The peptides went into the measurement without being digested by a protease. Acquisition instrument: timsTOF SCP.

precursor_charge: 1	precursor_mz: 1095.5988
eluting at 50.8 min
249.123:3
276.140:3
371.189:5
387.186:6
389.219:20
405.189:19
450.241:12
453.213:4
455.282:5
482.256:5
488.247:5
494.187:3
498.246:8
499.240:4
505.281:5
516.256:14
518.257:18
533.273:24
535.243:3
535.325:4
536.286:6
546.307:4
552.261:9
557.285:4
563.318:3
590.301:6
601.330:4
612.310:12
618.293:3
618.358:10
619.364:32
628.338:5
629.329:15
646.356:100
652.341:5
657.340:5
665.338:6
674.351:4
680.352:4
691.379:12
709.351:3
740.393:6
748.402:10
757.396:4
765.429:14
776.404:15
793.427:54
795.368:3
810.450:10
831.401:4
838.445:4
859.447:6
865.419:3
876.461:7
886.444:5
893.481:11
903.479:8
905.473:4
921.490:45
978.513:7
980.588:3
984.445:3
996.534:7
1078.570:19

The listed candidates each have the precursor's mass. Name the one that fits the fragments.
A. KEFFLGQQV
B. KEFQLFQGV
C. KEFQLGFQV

B = KEFQLFQGV. b and y ions with a match: 4 for A, 9 for B and 7 for C.

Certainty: near certain, 99%
Fragment assignments:
b5+	646.356
b6+	793.427
b7+	921.490
b4+	533.273
internal FQL	389.219
parent-NH3+	1078.570
internal EFQL	518.257
b6-NH3+	776.404
b5-NH3+	629.329
a6+	765.429
b4-NH3+	516.256
y6+	691.379
y4+	450.241
a7+	893.481
a5+	618.358
b7-H2O+	903.479
b8+	978.513
internal FQLF	536.286
a4+	505.281
b5-H2O+	628.338
y6-NH3+	674.351
y7+	838.445
y5+	563.318
internal FQ	276.140